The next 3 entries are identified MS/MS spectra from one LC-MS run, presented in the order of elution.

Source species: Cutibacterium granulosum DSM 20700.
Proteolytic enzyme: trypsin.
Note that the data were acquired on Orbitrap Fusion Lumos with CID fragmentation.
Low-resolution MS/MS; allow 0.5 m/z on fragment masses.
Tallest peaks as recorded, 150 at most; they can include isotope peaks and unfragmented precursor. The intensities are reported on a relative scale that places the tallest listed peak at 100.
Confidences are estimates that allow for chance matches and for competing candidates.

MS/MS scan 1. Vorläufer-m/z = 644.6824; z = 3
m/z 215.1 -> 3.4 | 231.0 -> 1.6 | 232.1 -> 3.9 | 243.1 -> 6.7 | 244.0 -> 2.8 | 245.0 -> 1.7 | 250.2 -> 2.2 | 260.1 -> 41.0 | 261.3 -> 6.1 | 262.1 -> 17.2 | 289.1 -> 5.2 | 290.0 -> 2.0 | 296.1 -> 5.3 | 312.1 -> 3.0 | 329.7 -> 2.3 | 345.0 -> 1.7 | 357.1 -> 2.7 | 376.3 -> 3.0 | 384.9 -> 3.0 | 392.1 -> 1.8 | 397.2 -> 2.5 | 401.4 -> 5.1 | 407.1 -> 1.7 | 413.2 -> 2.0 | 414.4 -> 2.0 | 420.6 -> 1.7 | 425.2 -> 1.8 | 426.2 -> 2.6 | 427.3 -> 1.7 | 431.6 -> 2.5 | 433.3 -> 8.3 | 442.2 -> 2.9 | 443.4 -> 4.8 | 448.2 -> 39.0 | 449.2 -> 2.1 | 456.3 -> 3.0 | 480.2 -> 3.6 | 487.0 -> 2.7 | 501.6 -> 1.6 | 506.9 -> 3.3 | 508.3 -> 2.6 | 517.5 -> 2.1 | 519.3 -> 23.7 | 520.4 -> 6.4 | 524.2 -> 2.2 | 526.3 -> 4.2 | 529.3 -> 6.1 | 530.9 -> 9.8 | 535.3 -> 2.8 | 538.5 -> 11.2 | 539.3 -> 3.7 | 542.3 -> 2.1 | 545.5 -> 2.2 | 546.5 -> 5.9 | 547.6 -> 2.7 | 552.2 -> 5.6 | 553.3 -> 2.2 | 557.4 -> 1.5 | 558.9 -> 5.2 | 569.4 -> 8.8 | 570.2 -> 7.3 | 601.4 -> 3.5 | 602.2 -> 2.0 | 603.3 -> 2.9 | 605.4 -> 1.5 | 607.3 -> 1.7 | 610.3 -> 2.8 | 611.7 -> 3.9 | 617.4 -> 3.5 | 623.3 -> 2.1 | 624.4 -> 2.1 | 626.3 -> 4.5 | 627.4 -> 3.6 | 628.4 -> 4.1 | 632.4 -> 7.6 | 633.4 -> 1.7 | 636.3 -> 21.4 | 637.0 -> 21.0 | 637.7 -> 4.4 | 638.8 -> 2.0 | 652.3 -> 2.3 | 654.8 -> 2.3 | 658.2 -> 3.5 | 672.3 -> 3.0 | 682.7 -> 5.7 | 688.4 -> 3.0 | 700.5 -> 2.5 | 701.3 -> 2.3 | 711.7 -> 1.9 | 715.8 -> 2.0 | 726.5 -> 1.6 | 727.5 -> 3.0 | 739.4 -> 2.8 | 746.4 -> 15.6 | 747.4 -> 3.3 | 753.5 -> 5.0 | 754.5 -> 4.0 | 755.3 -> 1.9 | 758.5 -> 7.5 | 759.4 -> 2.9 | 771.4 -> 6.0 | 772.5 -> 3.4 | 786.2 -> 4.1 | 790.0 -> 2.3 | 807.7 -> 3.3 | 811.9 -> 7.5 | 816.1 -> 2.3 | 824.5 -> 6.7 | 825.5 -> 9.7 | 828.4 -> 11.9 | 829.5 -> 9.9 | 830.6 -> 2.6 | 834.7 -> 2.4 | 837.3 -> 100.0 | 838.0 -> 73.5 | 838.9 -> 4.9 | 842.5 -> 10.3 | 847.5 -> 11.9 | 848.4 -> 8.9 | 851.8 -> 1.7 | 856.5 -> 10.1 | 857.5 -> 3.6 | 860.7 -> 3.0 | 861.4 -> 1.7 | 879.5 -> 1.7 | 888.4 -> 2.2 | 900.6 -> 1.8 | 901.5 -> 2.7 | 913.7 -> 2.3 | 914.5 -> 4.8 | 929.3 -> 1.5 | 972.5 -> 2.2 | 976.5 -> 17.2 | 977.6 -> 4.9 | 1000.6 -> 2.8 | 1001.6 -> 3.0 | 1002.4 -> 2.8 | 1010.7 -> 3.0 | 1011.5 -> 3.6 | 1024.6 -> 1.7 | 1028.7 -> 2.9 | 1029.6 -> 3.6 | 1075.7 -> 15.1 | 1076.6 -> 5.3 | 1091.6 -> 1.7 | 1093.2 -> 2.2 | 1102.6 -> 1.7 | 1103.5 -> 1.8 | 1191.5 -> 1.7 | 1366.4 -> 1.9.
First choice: VC[+57.0215]PVLGTPHAAGWQVALR
Match confidence: 95%
Explained intensity: 21% | Protein: ADP-dependent (S)-NAD(P)H-hydrate dehydratase (nnrD, U1GHJ6) | Observed mass: 1931.025 Da | Order not fixed by the main ion series: V1-C2, H9-R18
Annotated peaks: y16²⁺ 837.3, b2 260.1, b3 357.1, b4 456.3, b5 569.4, b6 626.3, b7 727.5, b8 824.5, a2 232.1, y16-H2O²⁺ or y16-NH3²⁺ 828.4

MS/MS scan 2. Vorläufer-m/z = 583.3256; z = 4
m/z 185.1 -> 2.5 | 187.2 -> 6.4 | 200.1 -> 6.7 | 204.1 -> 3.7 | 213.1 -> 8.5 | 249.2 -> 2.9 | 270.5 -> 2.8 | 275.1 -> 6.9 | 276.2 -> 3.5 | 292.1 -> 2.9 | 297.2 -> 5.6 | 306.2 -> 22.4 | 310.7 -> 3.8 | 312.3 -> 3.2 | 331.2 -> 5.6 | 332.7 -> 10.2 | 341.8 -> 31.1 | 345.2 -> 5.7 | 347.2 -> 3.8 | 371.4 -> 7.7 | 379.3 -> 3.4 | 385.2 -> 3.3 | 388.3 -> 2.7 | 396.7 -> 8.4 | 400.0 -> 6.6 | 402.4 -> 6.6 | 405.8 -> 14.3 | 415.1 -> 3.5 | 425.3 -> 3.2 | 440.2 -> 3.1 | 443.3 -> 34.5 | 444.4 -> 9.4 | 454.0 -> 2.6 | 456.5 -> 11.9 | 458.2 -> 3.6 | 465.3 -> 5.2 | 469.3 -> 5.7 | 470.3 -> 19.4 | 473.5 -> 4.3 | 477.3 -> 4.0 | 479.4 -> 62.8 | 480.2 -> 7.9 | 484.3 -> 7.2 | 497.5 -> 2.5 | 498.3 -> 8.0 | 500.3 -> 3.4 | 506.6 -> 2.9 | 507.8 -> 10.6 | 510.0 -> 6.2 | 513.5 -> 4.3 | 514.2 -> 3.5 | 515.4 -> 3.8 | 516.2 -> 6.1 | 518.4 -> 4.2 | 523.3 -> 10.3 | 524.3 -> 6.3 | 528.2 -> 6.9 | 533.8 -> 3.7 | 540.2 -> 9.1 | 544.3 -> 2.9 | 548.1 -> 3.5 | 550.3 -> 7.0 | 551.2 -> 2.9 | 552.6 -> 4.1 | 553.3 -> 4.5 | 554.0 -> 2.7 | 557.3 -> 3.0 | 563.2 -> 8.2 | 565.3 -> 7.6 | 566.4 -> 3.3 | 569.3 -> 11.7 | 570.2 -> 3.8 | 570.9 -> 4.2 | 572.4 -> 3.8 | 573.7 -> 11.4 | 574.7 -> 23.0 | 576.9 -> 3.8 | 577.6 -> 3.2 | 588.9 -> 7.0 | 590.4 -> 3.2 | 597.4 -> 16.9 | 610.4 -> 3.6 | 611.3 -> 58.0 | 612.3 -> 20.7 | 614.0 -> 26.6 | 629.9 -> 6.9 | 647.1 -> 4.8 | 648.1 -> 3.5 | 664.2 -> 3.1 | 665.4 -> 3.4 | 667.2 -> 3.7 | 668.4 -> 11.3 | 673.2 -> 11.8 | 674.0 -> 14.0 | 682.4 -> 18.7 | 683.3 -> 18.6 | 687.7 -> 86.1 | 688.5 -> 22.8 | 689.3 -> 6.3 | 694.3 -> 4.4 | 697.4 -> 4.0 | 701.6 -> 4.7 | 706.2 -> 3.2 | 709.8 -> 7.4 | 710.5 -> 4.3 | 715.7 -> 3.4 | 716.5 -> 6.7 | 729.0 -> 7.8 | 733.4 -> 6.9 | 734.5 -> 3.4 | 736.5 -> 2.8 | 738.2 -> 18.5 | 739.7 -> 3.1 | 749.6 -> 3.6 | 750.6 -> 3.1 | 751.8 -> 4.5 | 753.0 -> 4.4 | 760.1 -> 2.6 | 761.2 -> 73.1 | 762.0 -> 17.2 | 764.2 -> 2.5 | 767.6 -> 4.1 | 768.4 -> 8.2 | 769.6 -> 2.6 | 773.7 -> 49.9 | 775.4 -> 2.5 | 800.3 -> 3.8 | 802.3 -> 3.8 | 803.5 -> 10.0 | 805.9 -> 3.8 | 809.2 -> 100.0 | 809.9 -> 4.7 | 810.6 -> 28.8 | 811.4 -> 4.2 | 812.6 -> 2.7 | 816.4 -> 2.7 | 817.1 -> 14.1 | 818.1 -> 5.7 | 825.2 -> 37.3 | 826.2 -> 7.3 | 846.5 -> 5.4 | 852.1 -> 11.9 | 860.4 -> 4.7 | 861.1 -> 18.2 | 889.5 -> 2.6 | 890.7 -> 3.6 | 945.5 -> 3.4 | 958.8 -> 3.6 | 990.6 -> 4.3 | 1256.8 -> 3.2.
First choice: RATGGPAAQFFDSLLGLSLRPR
Match confidence: 99%
Explained intensity: 39% | Observed mass: 2329.273 Da | Order not fixed by the main ion series: R1-T3, D12-L14, L15-R22
Annotated peaks: y8²⁺ 456.5, y11²⁺ 614.0, y12²⁺ 687.7, y13²⁺ 761.2, y13³⁺ 507.8, y14²⁺ 825.2, y19³⁺ 668.4, b5 443.3, b6 540.2, b7 611.3, b7²⁺ 306.2, b8 682.4, b8²⁺ 341.8, b9 810.6, b9²⁺ 405.8, b10²⁺ 479.4, b6-NH3 or y4-H2O 523.3, b5 13C 444.4, b7 13C 612.3

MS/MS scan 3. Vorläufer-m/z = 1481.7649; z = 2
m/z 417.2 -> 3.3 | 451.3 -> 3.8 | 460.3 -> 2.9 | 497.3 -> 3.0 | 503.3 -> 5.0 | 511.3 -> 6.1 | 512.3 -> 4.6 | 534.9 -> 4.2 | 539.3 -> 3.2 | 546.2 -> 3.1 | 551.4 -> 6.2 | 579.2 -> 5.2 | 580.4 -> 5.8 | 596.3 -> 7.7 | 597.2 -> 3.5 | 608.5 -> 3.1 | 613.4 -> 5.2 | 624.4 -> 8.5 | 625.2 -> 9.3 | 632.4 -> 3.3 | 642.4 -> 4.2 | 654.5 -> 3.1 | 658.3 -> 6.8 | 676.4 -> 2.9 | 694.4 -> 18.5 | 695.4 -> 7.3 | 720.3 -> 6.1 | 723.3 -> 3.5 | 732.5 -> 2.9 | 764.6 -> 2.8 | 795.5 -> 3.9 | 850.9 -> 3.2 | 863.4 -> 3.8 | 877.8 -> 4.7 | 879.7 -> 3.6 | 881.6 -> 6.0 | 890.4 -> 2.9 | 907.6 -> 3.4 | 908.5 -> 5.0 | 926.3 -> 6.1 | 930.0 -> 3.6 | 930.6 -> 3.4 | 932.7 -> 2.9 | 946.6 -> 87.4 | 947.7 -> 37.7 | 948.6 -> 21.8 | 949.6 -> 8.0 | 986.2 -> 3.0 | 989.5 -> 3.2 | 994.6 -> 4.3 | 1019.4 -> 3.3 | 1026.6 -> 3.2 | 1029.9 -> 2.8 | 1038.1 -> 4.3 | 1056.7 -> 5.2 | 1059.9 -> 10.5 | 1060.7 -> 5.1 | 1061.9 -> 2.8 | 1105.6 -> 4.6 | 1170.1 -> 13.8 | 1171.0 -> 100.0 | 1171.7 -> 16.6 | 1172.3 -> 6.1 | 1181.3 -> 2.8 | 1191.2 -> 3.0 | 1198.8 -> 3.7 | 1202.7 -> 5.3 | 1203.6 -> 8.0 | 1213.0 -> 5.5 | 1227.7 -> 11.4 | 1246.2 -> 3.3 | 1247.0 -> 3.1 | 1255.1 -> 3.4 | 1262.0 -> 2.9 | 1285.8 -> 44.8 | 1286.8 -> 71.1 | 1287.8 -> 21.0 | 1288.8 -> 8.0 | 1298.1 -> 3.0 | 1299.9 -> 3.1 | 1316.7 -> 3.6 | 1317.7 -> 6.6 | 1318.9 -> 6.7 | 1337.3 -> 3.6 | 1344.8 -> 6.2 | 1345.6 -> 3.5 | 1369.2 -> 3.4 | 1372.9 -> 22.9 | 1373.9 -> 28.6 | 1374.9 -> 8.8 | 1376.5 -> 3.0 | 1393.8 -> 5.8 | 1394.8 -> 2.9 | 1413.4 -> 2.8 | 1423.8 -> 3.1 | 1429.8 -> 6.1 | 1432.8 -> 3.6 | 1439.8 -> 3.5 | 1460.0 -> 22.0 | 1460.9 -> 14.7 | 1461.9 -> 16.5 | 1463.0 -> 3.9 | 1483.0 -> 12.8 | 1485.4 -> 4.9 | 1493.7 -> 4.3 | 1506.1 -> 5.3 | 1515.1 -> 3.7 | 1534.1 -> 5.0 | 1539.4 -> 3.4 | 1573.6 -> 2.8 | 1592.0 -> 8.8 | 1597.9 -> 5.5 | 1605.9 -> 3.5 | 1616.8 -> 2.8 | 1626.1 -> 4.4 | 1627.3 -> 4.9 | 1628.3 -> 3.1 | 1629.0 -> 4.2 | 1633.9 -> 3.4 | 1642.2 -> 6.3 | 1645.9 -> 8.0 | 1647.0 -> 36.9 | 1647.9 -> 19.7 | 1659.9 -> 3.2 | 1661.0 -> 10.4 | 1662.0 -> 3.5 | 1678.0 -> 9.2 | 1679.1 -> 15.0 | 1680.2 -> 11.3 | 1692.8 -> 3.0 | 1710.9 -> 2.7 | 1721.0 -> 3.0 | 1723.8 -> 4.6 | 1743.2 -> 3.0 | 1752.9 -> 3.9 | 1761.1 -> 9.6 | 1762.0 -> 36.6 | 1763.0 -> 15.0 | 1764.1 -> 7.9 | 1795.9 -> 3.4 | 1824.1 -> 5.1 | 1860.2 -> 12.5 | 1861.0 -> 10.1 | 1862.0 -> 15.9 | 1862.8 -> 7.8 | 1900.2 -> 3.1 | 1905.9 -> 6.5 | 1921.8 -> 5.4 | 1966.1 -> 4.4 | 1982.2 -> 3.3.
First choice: YLAYLPEGPVVDWSSPELPEFLTALR
Match confidence: 90%
Explained intensity: 26% | Protein: Peptidoglycan bridge formation protein FemAB (L860_07100, A0A9X5LTG2) | Observed mass: 2961.515 Da | Order not fixed by the main ion series: Y1-Y4, P6-G8, P9-V10, P16-L18, P19-R26
Annotated peaks: y8 946.6, y11 1285.8, y12 1372.9, y13 1460.0, y14 1645.9, y15 1761.1, y16 1860.2, y21²⁺ 1170.1, b4 511.3, b5 624.4, b8 907.6, b12 1317.7, b15 1678.0, y10-NH3 1171.7, y14-NH3 1629.0, b15-H2O 1659.9, a8 879.7, y8 13C 947.7, b12 13C 1318.9, y13 13C 1460.9